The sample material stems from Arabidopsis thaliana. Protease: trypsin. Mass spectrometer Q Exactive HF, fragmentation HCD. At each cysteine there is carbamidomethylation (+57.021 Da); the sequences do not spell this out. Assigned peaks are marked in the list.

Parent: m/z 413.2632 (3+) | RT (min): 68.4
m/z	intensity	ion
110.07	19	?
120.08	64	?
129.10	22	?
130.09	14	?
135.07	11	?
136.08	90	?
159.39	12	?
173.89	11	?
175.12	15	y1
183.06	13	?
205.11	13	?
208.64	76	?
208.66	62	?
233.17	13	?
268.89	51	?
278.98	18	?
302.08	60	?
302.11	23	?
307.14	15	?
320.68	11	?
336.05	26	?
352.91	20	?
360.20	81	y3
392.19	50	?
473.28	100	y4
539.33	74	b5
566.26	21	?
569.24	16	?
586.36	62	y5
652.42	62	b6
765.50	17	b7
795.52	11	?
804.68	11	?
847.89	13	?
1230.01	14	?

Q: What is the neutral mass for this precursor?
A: 1236.768 Da, the result of (m/z minus 1.00728) times 3.

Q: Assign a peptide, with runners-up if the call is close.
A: RLPTAILIGQR
Assignment confidence: confident
Competing matches: -